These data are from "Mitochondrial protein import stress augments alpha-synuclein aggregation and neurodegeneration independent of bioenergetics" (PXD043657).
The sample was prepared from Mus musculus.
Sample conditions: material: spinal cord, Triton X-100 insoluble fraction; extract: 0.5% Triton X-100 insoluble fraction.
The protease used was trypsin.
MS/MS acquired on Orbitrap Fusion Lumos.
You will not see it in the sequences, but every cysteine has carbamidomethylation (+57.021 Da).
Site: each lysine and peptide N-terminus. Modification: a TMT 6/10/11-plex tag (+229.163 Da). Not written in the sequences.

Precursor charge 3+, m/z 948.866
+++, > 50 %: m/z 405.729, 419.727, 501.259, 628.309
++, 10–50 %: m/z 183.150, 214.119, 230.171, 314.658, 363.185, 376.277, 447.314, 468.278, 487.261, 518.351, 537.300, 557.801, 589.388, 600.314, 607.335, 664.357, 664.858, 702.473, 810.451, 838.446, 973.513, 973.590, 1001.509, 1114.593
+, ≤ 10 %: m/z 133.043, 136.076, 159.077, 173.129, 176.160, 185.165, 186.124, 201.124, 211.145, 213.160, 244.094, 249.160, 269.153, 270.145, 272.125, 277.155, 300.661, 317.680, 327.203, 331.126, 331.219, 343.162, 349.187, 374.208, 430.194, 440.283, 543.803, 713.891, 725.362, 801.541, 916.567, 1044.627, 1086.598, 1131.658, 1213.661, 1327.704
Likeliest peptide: THCPIYLVNVSSISAGDVIAAAK
Confidence: 99%
Modified residues: only the fixed ones; Backbone bonds with an ion: 20 of 22; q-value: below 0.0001; Taxon: Mus musculus; Residues the ladder does not order: S11-I13
Peak labels: 419.73 [b5^2+], 501.26 [b6^2+], 628.31 [b3], 557.80 [b7^2+], 589.39 [y4], 376.28 [y1], 518.35 [y3], 447.31 [y2], 230.17 [whole tag], 314.66 [b3^2+], 838.45 [b5], 1001.51 [b6], 702.47 [y5], 468.28 [b2], 1114.59 [b7], 363.19 [b4^2+], 810.45 [a5], 214.12 [internal VN], 183.15 [internal PI-CO], 664.86 [b9^2+ isotope], 600.31 [a3], 973.59 [y8], 664.36 [b9^2+], 607.34 [b8^2+], 973.51 [a6], 1131.66 [y10], 331.13 [internal SAGD], 801.54 [y6], 186.12 [internal VN-CO], 331.22 [b1], 1213.66 [b8], 374.21 [internal PIY], 713.89 [b10^2+], 725.36 [b4], 136.08 [imm(Y)], 1044.63 [y9], 277.16 [internal IY], 211.15 [internal PI], 1327.70 [b9], 244.09 [internal AGD], 249.16 [internal IY-CO], 185.17 [internal LV-CO], 1086.60 [a7], 327.20 [internal LVN], 343.16 [internal AGDV], 440.28 [a2], 159.08 [internal SA], 201.12 [internal SI], 272.13 [internal GDV], 133.04 [imm(C(cam))], 173.13 [internal SI-CO], 213.16 [internal LV], 916.57 [y7]